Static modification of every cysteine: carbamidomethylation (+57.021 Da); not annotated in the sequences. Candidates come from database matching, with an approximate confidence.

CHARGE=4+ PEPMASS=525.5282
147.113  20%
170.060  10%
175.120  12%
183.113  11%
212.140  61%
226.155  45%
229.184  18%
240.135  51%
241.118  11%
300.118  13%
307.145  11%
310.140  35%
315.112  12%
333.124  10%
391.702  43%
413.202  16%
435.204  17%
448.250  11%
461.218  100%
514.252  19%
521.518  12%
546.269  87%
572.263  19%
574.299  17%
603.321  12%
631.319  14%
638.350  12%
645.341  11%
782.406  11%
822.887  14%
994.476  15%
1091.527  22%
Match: KEPKPSDILPPDHALPGCK (firm, 99%)
Mass error: -2.1 ppm; Matched intensity: 72%; Bond coverage: 9 of 18; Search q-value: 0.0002; From protein: Clustered mitochondria protein homolog (clu-1, P34466); Protein positions: 173-191; Species: Caenorhabditis elegans
Fragment assignments:
147.11,y1
226.16,int(PK)
240.14,b2-H2O
241.12,b2-NH3
300.12,int(PSD)
307.15,y2
310.14,int(PPD)
315.11,int(PGC)
391.70,b7^2
413.20,int(PSDI)
448.25,b8^2
461.22,y4
546.27,y10^2
574.30,y5
631.32,int(PPDHAL)
638.35,int(PKPSDI)
645.34,y6
782.41,b7
994.48,y9
1091.53,y10

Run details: The sample is from Caenorhabditis elegans. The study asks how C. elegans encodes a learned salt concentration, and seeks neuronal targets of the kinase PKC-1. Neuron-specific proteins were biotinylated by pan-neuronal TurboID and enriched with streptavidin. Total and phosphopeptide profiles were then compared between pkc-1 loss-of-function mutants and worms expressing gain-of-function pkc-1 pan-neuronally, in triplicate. Recorded for this sample: material: whole animals, neuronal proteins labelled by TurboID; genotype: pkc-1(nj3) loss of function; pan-neuronal TurboID; time: young adult; extract: streptavidin-enriched proteins, total peptides. Digest: trypsin. The instrument in this experiment was Q Exactive HF; ions were fragmented by HCD.